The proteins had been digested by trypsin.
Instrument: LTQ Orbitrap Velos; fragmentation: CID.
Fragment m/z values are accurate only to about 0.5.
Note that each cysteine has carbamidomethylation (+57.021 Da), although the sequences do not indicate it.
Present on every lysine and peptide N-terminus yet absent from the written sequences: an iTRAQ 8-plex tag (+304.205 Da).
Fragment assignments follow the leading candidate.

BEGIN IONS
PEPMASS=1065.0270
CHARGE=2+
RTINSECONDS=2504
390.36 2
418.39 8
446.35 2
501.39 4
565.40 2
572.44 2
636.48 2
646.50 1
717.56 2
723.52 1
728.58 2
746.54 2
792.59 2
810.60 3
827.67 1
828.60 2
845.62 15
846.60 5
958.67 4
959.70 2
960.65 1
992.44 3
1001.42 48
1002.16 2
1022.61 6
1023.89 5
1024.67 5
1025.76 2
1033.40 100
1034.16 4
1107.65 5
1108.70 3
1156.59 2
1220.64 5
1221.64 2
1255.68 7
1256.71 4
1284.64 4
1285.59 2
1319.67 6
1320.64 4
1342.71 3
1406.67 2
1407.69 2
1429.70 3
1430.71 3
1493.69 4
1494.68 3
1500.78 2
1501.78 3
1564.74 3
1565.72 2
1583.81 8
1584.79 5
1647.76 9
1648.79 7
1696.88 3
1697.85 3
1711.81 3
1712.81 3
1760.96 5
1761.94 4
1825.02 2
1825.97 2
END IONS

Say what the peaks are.
845.62: y8
418.39: b1
1022.61: b7
1319.67: y12
1584.79: b12
1107.65: y10
846.60: y8 isotope
1320.64: y12 isotope
1284.64: b9
1493.69: y14
1712.81: y16 isotope
1711.81: y16
810.60: b5
1564.74: y15
1494.68: y14 isotope
1108.70: y10 isotope
1406.67: y13
1565.72: y15 isotope
565.40: b2
828.60: y8-NH3
792.59: b5-H2O
446.35: y4
636.48: b3
390.36: a1
1407.69: y13 isotope
1285.59: b9 isotope
717.56: y7
723.52: b4
646.50: y6

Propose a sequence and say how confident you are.
IM(ox)ASSPDM(ox)DQATVSALR
Certainty: firm, 99%

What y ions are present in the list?
y4, y6, y7, y8, y10, y12, y13, y14, y15 and y16.

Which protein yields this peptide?
Pyrroline-5-carboxylate reductase (Pycr1, A0ABK0LMJ1, Rattus norvegicus), residues 104 to 120.

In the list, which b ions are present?
b1, b2, b3, b4, b5, b7, b9 and b12.

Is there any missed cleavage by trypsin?
None were missed.